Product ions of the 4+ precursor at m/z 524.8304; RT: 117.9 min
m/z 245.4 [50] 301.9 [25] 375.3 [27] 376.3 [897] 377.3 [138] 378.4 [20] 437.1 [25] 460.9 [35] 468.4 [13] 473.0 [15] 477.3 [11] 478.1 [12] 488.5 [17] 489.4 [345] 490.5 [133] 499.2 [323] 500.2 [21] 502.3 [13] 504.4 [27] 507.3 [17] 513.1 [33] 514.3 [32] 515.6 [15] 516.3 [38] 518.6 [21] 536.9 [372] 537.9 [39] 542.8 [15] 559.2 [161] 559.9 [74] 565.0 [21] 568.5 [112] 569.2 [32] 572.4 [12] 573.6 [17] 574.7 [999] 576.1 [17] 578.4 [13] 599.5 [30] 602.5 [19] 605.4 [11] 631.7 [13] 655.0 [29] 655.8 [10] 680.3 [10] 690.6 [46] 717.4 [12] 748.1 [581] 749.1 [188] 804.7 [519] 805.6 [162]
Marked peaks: y(1) (376.3) | y(2) (489.4) | y(2)++ (245.4) | y(3)++ (301.9) | b(10)++ (655.0) | b(11)++ (690.6) | b(12)++ (748.1) | b(12)+++ (499.2) | b(13)++ (804.7) | b(13)+++ (536.9) | b(14)+++ (574.7) | b(14)-H2O+++ (568.5) | y(1) isotope (377.3) | y(2) isotope (490.5)
Peptide candidates:
1) [+229.1629]-SHILPHPVVVADLLK[+229.1629] (99%)
Mods: a TMT 6/10/11-plex tag on the N-terminus and a TMT 6/10/11-plex tag on K15
Theoretical neutral mass: 2095.2923 Da
Share of listed intensity explained: 79%
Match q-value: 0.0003
Protein match: Nucleolar pre-ribosomal-associated protein 1 (URB1, O60287)
Residues: 2127-2141
Precursor neutral mass: 2095.292 Da

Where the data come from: The biological source of the sample is Homo sapiens. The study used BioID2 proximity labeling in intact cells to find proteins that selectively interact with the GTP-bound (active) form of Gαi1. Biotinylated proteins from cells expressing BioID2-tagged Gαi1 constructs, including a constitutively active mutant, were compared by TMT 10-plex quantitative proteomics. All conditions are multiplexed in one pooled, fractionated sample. The digestion used trypsin. Instrument: Orbitrap Fusion, CID. Low-resolution MS/MS; allow 0.5 m/z on fragment masses.